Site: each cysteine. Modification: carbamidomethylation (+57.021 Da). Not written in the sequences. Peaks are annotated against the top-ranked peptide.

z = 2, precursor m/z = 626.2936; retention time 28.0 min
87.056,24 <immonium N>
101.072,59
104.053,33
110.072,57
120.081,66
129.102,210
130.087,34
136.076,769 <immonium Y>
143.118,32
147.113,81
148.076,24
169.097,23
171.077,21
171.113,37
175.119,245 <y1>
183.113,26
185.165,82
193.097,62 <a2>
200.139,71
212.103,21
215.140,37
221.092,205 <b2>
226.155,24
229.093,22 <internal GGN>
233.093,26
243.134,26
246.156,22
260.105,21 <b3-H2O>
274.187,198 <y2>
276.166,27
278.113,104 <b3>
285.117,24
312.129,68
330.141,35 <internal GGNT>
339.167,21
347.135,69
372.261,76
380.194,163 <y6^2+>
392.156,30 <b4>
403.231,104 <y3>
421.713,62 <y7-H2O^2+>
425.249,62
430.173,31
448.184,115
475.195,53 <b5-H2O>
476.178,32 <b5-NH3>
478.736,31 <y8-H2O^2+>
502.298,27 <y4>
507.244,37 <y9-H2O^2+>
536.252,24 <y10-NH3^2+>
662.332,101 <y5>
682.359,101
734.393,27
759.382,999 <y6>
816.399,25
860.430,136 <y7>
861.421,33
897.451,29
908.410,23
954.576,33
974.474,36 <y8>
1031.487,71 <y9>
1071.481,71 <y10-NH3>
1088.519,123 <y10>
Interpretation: YGGNTPCVEVR (99%)
Modifications: only the fixed ones; Formula: C52H82N16O18S; Mass error: +1.0 ppm; Bonds covered: 10 of 10; Protein match: Metallo-beta-lactamase family protein (MXAN_4214, Q1D4N4); Position in protein: 24-34; Species: Myxococcus xanthus; Observed mass: 1250.573 Da; Order taken from the database: none

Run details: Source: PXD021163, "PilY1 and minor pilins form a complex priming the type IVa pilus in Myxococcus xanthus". Organism of origin: Myxococcus xanthus DK 1622. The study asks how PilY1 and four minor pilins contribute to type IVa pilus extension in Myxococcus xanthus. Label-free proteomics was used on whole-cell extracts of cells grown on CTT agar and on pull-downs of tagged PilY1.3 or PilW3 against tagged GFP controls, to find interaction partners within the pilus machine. Enzymatic digestion was performed using trypsin. MS used: Q Exactive.